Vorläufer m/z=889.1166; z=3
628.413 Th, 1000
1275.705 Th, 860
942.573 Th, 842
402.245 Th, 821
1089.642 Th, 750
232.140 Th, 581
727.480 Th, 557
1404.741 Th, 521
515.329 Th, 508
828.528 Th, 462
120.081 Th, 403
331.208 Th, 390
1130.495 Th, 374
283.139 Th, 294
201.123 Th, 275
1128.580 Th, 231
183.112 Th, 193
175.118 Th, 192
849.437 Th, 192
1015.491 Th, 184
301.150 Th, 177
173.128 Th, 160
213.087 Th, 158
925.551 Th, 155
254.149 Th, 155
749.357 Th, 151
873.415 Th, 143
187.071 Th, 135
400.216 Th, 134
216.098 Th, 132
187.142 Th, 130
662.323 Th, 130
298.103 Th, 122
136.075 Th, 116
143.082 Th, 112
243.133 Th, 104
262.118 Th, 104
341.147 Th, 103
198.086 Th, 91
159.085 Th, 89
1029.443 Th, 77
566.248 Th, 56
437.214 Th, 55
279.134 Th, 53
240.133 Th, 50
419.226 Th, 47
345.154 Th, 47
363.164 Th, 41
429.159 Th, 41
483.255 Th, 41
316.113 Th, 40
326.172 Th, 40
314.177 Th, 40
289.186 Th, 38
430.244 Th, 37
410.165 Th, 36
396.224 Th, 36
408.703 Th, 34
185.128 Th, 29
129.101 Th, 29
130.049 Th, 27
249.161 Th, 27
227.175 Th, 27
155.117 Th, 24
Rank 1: VTAQSTNSEETIEGEFNTVLLAVGR
Est. probability: 99%
Mods: none
Calculated mass: 2664.3243 Da
Error: +1.4 ppm
Matched intensity: 81%
Backbone bonds with an ion: 14 of 24
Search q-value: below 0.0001
Taxon: Mus musculus
Order taken from the database: V1-T2, A3-Q4, S5-I12, G14-E15
Assignments:
175.12 y1
232.14 y2
331.21 y3
402.25 y4
515.33 y5
628.41 y6
727.48 y7
828.53 y8
942.57 y9
1089.64 y10
1275.71 y12
1404.74 y13
201.12 b2
400.22 b4
925.55 y9-NH3
183.11 b2-H2O
254.15 b3-H2O
1029.44 b10-H2O
1130.50 b11-H2O
173.13 a2
185.13 LA internal
187.07 EG internal
198.09 QS-H2O internal
216.10 QS internal
227.18 LL internal
243.13 IE internal
262.12 FN internal
283.14 TAQ-H2O internal
298.10 EGE-H2O internal
301.15 TAQ internal
316.11 EGE internal
345.15 FNT-H2O internal
363.16 FNT internal
120.08 imm F

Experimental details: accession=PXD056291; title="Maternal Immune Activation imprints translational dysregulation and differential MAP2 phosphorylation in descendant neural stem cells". This sample is of Mus musculus origin. Neural stem cells were derived from mouse fetuses of dams treated with Poly I:C (maternal immune stimulation) or saline. Cells were compared as undifferentiated NSCs and after 7 days of differentiation by proteomics and phosphoproteomics, to find protein and phosphorylation changes, notably in MAP proteins. Experimental condition: material: neural stem cell line from fetal forebrain. Digest: trypsin. The experiment used Q Exactive as its mass spectrometer.